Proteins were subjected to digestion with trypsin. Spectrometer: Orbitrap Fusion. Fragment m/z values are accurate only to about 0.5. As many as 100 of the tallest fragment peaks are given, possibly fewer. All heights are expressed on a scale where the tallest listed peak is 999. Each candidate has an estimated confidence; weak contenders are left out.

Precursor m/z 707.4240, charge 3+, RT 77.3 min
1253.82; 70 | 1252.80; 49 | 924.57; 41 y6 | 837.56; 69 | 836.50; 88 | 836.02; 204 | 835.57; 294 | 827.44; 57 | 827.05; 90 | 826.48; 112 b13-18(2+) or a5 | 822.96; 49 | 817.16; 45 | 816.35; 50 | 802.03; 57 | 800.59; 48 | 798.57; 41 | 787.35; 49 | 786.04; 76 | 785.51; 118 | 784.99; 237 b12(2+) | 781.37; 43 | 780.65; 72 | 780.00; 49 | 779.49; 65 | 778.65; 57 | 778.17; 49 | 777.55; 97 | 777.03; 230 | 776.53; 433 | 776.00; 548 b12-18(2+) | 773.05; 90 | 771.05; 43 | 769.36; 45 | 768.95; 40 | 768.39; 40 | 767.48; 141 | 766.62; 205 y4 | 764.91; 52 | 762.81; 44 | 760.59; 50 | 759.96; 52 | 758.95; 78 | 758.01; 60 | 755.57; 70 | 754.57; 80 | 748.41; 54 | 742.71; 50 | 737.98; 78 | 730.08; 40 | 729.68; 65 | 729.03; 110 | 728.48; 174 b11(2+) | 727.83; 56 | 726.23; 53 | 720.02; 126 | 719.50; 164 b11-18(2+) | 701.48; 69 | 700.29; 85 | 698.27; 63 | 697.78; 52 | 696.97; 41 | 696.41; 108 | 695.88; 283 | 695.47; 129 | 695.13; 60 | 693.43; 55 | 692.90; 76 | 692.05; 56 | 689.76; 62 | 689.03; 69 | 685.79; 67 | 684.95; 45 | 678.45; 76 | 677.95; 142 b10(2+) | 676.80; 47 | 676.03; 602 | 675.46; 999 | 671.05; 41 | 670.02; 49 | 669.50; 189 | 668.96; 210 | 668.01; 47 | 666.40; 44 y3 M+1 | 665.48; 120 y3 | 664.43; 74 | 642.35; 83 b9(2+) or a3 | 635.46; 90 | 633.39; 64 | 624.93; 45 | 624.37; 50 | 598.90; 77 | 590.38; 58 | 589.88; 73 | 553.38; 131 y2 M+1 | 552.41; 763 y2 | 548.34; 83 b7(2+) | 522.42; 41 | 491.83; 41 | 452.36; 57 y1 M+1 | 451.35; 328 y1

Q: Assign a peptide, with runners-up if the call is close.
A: [+304.2071]-EVHLAQLTSATLTK[+304.2071] [high]

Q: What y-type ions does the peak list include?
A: y1, y2, y3, y4 and y6.

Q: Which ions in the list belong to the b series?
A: b7, b10, b11 and b12.

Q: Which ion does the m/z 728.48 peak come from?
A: mz=728.48; ion=b11(2+); description=the first 11 residues (EVHLAQLTSAT), charge 2+